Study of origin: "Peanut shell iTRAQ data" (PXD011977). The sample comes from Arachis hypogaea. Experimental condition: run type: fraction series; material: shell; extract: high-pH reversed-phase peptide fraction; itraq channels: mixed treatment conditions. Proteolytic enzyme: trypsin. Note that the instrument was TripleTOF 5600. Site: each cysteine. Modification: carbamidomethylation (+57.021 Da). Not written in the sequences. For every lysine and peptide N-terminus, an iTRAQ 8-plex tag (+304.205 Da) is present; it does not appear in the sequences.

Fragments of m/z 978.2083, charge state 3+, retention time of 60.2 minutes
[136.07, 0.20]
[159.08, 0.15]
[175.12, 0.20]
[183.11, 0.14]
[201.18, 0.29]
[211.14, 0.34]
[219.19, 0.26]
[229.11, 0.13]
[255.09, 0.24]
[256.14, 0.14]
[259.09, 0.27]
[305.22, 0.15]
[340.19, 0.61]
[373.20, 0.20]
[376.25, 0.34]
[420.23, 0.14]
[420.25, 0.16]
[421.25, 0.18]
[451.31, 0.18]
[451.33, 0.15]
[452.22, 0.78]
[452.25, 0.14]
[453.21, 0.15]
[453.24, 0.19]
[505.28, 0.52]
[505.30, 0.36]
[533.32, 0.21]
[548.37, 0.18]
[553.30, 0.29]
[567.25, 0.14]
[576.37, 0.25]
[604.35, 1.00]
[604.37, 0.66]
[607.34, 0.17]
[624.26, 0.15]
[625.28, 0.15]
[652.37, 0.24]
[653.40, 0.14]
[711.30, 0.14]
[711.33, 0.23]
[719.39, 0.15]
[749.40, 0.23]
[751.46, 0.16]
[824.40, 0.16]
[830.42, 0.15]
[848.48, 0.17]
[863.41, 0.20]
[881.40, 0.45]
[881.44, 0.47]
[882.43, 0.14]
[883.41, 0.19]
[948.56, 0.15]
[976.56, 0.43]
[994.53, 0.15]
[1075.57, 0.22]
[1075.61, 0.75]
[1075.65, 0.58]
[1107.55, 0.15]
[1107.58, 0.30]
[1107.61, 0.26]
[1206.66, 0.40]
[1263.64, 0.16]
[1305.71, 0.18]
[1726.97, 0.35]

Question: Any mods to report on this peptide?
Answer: No modification to report.

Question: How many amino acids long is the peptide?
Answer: A total of 25 residues.

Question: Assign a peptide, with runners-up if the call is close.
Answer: AEVPFQVPLEVNVVLIGLSGDGGYR (prob. 0.99)

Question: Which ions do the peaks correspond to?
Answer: 175.12: y1, 452.22: y4, 567.25: y5, 711.30: y7, 824.40: y8, 881.40: y9, 1107.58: y11, 1206.66: y12, 1305.71: y13, 376.25: b1, 505.28: b2, 604.37: b3, 848.48: b5, 1075.61: b7, 1726.97: b13, 863.41: y9-H2O, 1107.61: y21-H2O^2, 576.37: a3, 340.19: int. PLE, 553.30: int. PLEVN, 136.07: immonium Y

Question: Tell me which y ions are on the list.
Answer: y1, y4, y5, y7, y8, y9, y11, y12 and y13.

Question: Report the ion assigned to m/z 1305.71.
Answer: What appears at m/z 1305.71 is y13, namely the last 13 residues (VVLIGLSGDGGYR), charge 1+.